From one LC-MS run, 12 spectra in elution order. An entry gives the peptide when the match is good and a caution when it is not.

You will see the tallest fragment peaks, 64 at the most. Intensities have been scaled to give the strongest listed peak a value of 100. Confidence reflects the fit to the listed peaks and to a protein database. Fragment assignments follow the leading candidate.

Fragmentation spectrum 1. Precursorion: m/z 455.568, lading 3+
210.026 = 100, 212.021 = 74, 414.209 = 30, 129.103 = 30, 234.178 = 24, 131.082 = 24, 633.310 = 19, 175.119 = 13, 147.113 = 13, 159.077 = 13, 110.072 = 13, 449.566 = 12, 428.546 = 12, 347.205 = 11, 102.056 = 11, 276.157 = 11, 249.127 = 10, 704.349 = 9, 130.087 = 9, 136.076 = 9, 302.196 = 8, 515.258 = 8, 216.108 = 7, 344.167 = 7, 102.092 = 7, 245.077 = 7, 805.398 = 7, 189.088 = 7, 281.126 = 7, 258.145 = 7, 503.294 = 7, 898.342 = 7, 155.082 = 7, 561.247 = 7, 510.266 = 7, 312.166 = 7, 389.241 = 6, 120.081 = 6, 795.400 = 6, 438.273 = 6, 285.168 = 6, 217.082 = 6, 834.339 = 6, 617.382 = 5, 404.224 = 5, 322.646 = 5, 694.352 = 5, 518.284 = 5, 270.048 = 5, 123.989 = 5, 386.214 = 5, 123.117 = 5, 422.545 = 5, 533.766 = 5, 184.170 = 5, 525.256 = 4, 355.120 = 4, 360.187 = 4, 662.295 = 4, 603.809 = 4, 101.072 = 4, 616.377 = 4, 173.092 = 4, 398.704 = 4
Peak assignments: 175.119: y_1, 347.205: y_3, 510.266: y_4, 533.766: y_9(2+), 805.398: y_7-18, 525.256: y_9-17(2+), 101.072: a_1, 449.566: precursor-18(3+), 136.076: immonium Y
Interpretation: QAVDKANQYATR (0.90)
Likely interfering peptide: RAGEM[Oxidation]TADEIEK (3+, m/z 455.88): 147.113: y_1, 276.157: y_2, 285.168: b_3, 389.241: y_3, 414.209: b_4, 518.284: y_4, 561.247: b_5, 633.310: y_5, 662.295: b_6, 704.349: y_6

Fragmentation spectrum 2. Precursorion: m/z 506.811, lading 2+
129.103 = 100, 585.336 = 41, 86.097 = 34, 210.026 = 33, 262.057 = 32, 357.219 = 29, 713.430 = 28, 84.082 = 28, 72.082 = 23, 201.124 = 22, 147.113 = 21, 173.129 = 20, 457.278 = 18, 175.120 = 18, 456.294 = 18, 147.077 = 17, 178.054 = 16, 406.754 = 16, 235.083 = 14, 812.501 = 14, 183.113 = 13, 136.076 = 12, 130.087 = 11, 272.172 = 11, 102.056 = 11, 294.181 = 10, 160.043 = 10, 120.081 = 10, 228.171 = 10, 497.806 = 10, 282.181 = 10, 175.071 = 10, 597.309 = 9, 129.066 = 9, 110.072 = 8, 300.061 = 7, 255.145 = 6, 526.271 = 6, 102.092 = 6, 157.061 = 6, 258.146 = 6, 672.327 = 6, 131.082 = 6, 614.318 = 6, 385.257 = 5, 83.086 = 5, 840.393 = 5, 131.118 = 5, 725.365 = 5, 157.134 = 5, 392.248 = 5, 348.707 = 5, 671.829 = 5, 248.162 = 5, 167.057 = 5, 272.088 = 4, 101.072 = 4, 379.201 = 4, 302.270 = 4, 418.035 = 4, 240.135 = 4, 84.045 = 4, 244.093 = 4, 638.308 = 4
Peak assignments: 175.120: y_1, 272.172: y_2, 385.257: y_3, 456.294: y_4, 585.336: y_5, 713.430: y_6, 357.219: y_6(2+), 812.501: y_7, 406.754: y_7(2+), 457.278: y_8(2+), 201.124: b_2, 255.145: y_2-17, 348.707: y_6-17(2+), 183.113: b_2-18, 282.181: b_3-18, 173.129: a_2, 497.806: precursor-18(2+), 228.171: int. VK, 240.135: int. KE-18, 258.146: int. KE, 72.082: immonium V, 84.045: immonium E-18, 84.082: immonium K-17, 86.097: immonium L/I, 102.056: immonium E
Interpretation: VTVKEAIPR (0.99)
Likely interfering peptide: SSDQAFMTK (2+, m/z 507.73): 147.113: y_1, 175.071: b_2, 248.162: y_2, 379.201: y_3, 526.271: y_4, 597.309: y_5, 725.365: y_6, 840.393: y_7

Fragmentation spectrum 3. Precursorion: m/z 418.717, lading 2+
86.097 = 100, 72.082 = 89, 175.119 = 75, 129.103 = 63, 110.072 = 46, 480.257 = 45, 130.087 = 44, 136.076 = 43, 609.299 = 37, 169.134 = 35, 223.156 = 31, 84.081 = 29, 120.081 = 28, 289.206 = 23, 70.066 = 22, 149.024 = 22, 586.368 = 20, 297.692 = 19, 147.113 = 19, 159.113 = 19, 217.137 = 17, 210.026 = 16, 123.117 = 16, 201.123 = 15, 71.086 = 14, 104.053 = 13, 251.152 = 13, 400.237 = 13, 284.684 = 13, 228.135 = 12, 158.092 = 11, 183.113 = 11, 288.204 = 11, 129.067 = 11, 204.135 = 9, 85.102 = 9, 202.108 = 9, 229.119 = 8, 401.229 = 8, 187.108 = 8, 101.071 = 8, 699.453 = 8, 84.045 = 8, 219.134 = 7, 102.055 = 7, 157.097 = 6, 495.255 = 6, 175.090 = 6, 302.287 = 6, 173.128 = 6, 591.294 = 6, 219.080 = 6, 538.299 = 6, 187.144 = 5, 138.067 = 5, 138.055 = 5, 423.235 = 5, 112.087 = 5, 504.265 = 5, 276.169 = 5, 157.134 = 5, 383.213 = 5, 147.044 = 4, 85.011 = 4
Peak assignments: 175.119: y_1, 276.169: y_2, 423.235: y_3, 480.257: y_4, 609.299: y_5, 129.067: b_2, 228.135: b_3, 158.092: y_1-17, 591.294: y_5-18, 101.071: a_2, 72.082: immonium V, 84.045: immonium E-18, 102.055: immonium E, 112.087: immonium R-17, 120.081: immonium F
Interpretation: AGVEGFTR (0.99)

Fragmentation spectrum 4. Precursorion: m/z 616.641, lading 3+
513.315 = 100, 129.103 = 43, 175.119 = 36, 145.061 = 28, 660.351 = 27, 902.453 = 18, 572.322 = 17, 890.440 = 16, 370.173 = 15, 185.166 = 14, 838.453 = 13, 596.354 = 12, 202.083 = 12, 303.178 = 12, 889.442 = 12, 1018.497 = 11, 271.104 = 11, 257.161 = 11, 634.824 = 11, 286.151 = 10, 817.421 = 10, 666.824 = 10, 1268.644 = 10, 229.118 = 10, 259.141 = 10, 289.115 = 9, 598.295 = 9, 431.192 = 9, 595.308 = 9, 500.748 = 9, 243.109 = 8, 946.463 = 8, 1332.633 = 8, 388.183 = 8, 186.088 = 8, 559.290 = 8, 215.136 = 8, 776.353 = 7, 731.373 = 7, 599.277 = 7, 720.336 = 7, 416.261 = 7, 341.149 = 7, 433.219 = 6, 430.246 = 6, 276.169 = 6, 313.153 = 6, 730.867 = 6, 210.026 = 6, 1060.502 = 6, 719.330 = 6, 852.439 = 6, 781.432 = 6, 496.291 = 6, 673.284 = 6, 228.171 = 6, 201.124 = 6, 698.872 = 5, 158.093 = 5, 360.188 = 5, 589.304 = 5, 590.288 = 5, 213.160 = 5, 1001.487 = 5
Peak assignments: 175.119: y_1, 303.178: y_2, 416.261: y_3, 513.315: y_4, 257.161: y_4(2+), 660.351: y_5, 902.453: y_8, 1332.633: y_12, 666.824: y_12(2+), 730.867: y_13(2+), 852.439: y_16(2+), 145.061: b_2, 202.083: b_3, 289.115: b_4, 388.183: b_5, 817.421: b_9, 946.463: b_10, 1060.502: b_12, 158.093: y_1-17, 286.151: y_2-17, 496.291: y_4-17, 596.354: y_5-64, 781.432: y_7-64, 838.453: y_8-64, 1268.644: y_12-64, 634.824: y_12-64(2+), 698.872: y_13-64(2+), 271.104: b_4-18, 370.173: b_5-18, 360.188: a_5, 595.308: precursor-64(3+), 186.088: int. GQ, 228.171: int. VK, 243.109: int. GGQ, 430.246: int. KPGF, 431.192: int. PGFE, 731.373: y_13(2+) isotope
Interpretation: SGGSVKPGFEGGQM[Oxidation]PLQR (0.99)

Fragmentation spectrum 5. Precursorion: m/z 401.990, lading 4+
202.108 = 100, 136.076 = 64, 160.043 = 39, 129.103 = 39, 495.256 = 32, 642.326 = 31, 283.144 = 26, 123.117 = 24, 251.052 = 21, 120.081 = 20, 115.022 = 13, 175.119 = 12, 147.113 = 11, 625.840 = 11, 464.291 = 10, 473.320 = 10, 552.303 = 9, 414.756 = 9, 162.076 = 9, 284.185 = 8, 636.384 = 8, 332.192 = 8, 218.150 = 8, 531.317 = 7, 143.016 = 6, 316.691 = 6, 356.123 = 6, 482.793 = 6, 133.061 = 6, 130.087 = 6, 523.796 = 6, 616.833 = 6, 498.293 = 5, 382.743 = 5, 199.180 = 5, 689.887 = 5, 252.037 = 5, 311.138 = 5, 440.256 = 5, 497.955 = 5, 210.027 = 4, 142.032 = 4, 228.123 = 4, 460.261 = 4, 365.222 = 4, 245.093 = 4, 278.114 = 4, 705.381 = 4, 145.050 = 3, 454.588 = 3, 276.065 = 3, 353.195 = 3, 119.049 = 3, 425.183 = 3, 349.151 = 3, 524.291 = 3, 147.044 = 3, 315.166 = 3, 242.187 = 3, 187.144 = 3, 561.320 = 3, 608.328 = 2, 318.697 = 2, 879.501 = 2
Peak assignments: 147.113: y_1, 473.320: y_4, 636.384: y_5, 318.697: y_5(2+), 316.691: y_11(4+), 689.887: y_12(2+), 460.261: y_12(3+), 497.955: y_13(3+), 129.103: y_1-18, 130.087: y_1-17, 199.180: a_2, 136.076: immonium Y, 498.293: y_13(3+) isotope
Interpretation: LIDAISKDIYGLRK (0.90)

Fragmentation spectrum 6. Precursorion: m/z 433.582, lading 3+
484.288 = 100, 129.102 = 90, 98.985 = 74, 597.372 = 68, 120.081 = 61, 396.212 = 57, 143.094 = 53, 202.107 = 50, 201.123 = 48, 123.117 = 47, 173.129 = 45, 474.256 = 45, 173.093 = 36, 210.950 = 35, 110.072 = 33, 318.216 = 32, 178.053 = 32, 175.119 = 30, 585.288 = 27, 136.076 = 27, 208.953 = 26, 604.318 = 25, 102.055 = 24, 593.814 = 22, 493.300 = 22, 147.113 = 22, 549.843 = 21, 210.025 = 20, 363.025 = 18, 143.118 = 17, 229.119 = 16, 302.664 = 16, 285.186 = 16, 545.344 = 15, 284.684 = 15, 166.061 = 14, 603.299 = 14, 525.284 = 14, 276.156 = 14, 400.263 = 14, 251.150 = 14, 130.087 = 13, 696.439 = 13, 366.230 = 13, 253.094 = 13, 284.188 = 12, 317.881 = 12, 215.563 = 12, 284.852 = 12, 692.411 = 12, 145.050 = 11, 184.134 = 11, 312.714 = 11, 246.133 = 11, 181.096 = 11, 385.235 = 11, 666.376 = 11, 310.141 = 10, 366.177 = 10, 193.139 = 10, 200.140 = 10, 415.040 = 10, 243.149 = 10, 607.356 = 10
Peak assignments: 147.113: y_1, 276.156: y_2, 474.256: y_4, 603.299: y_5, 484.288: b_4, 597.372: b_5, 696.439: b_6, 129.102: y_1-18, 130.087: y_1-17, 229.119: y_4-17(2+), 585.288: y_5-18, 120.081: b_2-17(2+), 102.055: immonium E
Interpretation: RVLDIVEPTEK (0.99)

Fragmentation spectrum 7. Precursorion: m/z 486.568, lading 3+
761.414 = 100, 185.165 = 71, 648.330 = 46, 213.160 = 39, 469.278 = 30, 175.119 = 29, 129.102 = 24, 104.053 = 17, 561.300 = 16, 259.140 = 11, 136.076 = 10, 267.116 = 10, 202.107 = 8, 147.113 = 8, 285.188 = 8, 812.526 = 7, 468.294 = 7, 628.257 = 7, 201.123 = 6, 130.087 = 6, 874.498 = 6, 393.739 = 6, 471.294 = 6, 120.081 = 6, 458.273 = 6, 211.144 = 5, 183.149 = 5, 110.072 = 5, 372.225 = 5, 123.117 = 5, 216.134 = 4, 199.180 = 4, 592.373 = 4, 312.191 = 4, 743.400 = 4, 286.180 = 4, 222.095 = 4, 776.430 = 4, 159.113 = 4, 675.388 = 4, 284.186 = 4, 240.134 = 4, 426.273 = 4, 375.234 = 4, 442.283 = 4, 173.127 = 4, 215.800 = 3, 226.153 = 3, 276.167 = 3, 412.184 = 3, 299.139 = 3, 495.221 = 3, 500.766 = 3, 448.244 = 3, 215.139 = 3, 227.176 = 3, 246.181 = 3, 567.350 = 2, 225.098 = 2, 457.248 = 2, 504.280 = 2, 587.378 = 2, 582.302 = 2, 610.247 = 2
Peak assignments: 147.113: y_1, 159.113: y_3(2+), 471.294: y_5, 675.388: y_7, 776.430: y_8, 457.248: y_9(2+), 500.766: y_10(2+), 582.302: y_11(2+), 129.102: y_1-18, 130.087: y_1-17, 448.244: y_9-18(2+), 267.116: a_2, 104.053: immonium M, 110.072: immonium H, 120.081: immonium F, 136.076: immonium Y
Interpretation: MYYSHTGFPGGIK (0.90)

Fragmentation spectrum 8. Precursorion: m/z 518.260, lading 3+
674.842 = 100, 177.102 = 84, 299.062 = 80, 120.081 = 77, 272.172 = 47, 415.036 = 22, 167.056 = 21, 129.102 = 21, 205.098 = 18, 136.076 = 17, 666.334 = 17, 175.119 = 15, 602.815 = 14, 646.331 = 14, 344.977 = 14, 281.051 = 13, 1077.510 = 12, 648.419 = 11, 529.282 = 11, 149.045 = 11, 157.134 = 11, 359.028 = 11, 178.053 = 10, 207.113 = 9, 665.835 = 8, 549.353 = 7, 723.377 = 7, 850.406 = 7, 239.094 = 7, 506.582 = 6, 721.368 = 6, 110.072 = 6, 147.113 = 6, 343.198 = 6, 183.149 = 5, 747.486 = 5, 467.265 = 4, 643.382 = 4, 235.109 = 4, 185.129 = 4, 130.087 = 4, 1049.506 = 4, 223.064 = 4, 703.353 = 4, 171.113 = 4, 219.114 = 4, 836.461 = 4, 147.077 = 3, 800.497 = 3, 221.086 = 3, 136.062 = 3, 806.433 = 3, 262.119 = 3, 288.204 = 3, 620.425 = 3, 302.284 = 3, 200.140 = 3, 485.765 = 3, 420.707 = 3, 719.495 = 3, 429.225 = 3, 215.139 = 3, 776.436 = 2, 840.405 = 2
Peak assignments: 175.119: y_1, 272.172: y_2, 429.225: y_6(2+), 485.765: y_7(2+), 529.282: y_8(2+), 602.815: y_9(2+), 646.331: y_10(2+), 674.842: y_11(2+), 205.098: b_2, 262.119: b_3, 703.353: y_5-17, 840.405: y_6-17, 420.707: y_6-17(2+), 665.835: y_11-18(2+), 666.334: y_11-17(2+), 177.102: a_2, 207.113: int. SF-28, 235.109: int. SF, 110.072: immonium H, 120.081: immonium F, 136.076: immonium Y
Interpretation: GFGSFSLHYREPR (0.99)

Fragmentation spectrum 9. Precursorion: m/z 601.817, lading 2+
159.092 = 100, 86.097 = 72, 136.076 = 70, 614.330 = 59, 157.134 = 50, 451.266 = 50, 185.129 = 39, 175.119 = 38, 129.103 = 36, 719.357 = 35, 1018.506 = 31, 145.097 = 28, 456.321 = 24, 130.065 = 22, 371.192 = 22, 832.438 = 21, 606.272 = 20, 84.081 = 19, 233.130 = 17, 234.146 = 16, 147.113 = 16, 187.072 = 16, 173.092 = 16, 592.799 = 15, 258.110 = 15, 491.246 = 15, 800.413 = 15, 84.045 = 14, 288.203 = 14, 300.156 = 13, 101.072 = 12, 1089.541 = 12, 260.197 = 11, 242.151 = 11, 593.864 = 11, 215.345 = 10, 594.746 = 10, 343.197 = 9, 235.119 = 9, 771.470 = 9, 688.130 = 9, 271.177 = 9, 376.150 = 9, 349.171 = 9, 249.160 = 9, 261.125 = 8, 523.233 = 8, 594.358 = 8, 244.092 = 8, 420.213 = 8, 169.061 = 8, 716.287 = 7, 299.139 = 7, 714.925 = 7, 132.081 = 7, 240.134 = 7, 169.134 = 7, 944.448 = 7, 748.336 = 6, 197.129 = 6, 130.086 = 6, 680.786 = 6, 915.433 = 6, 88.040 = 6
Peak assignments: 147.113: y_1, 234.146: y_2, 349.171: y_3, 420.213: y_4, 491.246: y_5, 606.272: y_6, 719.357: y_7, 832.438: y_8, 1018.506: y_10, 1089.541: y_11, 185.129: b_2, 242.151: b_3, 371.192: b_4, 129.103: y_1-18, 130.086: y_1-17, 944.448: y_9-17, 157.134: a_2, 343.197: a_4, 258.110: int. AGE, 300.156: int. GEI, 84.045: immonium E-18, 84.081: immonium K-17, 86.097: immonium L/I, 88.040: immonium D
Interpretation: LAGEILDAADSK (0.99)

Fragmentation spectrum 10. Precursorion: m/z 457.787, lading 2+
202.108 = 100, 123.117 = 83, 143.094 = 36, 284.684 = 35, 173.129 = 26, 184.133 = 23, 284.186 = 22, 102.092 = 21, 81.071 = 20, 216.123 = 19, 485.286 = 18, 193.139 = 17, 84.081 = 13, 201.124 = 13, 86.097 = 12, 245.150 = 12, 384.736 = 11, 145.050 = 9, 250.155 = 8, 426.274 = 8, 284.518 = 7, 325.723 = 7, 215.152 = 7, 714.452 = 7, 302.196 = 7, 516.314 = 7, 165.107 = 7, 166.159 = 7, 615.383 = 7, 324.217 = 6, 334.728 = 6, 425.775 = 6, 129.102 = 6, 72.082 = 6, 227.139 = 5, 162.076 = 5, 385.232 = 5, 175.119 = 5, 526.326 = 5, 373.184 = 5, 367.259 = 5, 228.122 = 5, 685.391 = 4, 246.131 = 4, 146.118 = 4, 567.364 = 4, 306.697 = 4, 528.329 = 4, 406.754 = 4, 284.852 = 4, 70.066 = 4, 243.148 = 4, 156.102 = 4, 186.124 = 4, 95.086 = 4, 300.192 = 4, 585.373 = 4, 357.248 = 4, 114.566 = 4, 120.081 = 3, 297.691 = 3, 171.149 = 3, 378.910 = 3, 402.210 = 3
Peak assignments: 175.119: y_1, 516.314: y_4, 615.383: y_5, 714.452: y_6, 201.124: b_2, 300.192: b_3, 173.129: a_2, 72.082: immonium V, 86.097: immonium L/I
Interpretation: SIVVLVER (0.90)

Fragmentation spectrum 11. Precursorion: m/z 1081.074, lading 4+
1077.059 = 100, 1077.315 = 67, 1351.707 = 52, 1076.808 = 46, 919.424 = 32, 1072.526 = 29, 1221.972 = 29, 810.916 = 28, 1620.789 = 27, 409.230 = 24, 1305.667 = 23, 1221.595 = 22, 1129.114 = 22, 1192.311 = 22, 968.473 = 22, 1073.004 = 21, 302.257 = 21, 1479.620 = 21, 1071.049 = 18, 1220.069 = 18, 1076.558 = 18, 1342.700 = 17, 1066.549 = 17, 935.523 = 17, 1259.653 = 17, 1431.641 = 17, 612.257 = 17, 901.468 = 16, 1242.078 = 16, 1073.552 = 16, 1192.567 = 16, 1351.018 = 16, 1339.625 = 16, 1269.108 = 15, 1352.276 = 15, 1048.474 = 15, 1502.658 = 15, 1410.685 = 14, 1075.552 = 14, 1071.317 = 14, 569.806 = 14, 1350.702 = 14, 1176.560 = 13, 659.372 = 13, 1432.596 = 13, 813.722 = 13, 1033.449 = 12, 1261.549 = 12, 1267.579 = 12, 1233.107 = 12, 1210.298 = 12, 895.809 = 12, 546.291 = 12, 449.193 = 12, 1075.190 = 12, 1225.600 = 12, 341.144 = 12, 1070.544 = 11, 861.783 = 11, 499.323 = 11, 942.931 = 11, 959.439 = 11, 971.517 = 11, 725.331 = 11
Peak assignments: 409.230: y_3, 546.291: y_4, 659.372: y_5, 968.473: y_8, 1225.600: y_11, 1410.685: y_13, 810.916: y_15(2+), 1350.702: b_37(3+), 1342.700: b_24-17(2+), 1076.558: precursor-18(4+), 1076.808: precursor-17(4+), 1077.059: precursor-17(4+) isotope, 1077.315: precursor-17(4+) 2nd isotope
Interpretation: RDTLLLELKRTPPAGVFYQGWSATPIANGSLGHDIHHPR (0.60)

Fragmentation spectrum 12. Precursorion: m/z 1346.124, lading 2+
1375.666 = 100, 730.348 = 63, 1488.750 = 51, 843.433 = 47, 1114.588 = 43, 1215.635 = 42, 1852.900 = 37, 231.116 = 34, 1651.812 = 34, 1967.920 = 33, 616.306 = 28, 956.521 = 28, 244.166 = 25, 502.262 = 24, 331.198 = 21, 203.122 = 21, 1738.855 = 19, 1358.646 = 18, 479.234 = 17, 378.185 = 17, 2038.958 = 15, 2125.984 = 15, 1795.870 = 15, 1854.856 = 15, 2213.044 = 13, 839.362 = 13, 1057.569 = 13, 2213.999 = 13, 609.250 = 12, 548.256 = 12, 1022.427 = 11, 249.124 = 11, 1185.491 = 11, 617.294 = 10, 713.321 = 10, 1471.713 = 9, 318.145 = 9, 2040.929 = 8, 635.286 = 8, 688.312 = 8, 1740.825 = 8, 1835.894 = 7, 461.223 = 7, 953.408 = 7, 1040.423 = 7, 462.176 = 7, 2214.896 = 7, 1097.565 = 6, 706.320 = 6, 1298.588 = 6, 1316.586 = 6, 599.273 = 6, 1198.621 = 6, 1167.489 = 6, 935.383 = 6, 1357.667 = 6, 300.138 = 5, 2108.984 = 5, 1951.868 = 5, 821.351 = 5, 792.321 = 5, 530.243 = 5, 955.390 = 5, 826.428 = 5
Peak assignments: 244.166: y_2, 331.198: y_3, 502.262: y_5, 616.306: y_6, 730.348: y_7, 843.433: y_8, 956.521: y_9, 1057.569: y_10, 1114.588: y_11, 1215.635: y_12, 1375.666: y_13, 1488.750: y_14, 1651.812: y_15, 1738.855: y_16, 1795.870: y_17, 1852.900: y_18, 1967.920: y_19, 2038.958: y_20, 2125.984: y_21, 231.116: b_2, 378.185: b_3, 479.234: b_4, 839.362: b_8, 953.408: b_10, 1316.586: b_13, 713.321: y_7-17, 1097.565: y_11-17, 1357.667: y_13-18, 1358.646: y_13-17, 1471.713: y_14-17, 461.223: b_4-18, 548.256: b_5-18, 635.286: b_6-18, 706.320: b_7-18, 821.351: b_8-18, 1022.427: b_11-18, 1185.491: b_12-18, 203.122: a_2, 249.124: int. FT
Interpretation: MVFTSSADGGSYIC[Carbamidomethyl]TGTLLNNGNSPK (0.99)

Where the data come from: Proteins were digested with trypsin. Measured on Q Exactive HF-X (HCD).